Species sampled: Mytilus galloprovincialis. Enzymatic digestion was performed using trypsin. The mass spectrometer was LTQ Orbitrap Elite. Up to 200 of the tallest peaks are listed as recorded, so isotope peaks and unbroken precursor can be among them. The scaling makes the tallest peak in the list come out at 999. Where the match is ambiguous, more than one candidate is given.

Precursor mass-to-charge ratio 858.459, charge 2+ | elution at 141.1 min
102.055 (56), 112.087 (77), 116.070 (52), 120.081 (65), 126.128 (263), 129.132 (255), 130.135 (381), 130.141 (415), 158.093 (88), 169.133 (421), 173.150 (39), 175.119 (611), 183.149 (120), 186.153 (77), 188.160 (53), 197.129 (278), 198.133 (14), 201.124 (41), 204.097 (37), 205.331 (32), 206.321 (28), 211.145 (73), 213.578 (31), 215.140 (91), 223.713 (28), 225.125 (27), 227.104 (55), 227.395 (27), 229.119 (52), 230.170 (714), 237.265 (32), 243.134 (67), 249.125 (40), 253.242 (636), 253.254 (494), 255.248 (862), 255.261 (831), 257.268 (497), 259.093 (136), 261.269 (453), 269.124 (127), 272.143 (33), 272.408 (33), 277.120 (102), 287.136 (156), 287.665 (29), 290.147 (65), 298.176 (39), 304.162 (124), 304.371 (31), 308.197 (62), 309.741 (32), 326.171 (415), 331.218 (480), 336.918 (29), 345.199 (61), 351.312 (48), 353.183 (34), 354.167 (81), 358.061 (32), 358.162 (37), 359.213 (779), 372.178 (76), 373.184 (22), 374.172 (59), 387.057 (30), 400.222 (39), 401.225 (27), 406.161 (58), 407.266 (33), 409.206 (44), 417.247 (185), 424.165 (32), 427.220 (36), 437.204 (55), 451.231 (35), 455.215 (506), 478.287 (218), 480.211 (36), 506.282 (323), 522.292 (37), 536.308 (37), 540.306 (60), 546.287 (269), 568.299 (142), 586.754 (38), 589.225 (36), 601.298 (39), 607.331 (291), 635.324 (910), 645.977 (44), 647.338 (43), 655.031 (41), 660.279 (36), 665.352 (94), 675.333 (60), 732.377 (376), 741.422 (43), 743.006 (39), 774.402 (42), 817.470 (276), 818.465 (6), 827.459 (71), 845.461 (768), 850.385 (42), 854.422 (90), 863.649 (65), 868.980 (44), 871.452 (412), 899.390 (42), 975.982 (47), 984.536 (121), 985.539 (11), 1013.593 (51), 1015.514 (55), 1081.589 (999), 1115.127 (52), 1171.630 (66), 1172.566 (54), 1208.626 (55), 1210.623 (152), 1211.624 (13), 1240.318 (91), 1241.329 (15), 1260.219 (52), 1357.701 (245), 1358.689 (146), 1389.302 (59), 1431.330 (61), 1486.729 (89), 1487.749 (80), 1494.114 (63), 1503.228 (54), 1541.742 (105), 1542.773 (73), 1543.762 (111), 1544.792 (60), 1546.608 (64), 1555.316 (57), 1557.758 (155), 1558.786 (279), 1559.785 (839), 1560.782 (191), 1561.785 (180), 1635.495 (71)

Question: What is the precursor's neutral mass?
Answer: Mass (neutral) 1714.903 Da, computed as (m/z − 1.00728) × 2.

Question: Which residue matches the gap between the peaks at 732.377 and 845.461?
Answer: The gap comes to 113.084. The residue that fits is leucine or isoleucine (L/I), residue mass 113.084.

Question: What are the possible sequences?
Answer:
* [TMT6plex]-EFEPLPVEEIER (prob. 0.99)

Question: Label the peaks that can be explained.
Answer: [(102.055, "immonium E"), (112.087, "immonium R-NH3"), (120.081, "immonium F"), (126.128, "reporter"), (129.132, "reporter"), (130.135, "reporter"), (130.141, "reporter"), (158.093, "y1-NH3"), (169.133, "int(PV-CO)"), (175.119, "y1"), (183.149, "int(PL-CO)"), (197.129, "int(PV)"), (198.133, "int(PV) isotope"), (201.124, "int(VE-CO)"), (211.145, "int(PL)"), (215.140, "int(EI-CO)"), (225.125, "int(EI-H2O)"), (227.104, "int(EP)"), (229.119, "int(VE)"), (230.170, "cleaved tag"), (243.134, "int(EI)"), (249.125, "int(FE-CO)"), (259.093, "int(EE)"), (277.120, "int(FE)"), (287.136, "y2-NH3"), (304.162, "y2"), (308.197, "int(PLP)"), (326.171, "int(PVE)"), (331.218, "a1"), (354.167, "int(EEI-H2O)"), (358.162, "int(VEE)"), (359.213, "b1"), (372.178, "int(EEI)"), (373.184, "int(EEI) isotope"), (374.172, "int(FEP)"), (400.222, "y3-NH3"), (407.266, "int(PLPV)"), (417.247, "y3"), (427.220, "y7-H2O++"), (455.215, "int(PVEE)"), (478.287, "a2"), (506.282, "b2"), (536.308, "int(PLPVE)"), (546.287, "y4"), (568.299, "int(PVEEI)"), (607.331, "a3"), (635.324, "b3"), (665.352, "int(PLPVEE)"), (675.333, "y5"), (732.377, "b4"), (774.402, "y6"), (817.470, "a5"), (845.461, "b5"), (854.422, "y7-NH3"), (871.452, "y7"), (984.536, "y8"), (985.539, "y8 isotope"), (1081.589, "y9"), (1210.623, "y10"), (1211.624, "y10 isotope"), (1357.701, "y11")]

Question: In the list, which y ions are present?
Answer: y1, y2, y3, y4, y5, y6, y7, y8, y9, y10 and y11.

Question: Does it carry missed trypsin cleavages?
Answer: No.

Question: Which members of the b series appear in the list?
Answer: b1, b2, b3, b4 and b5.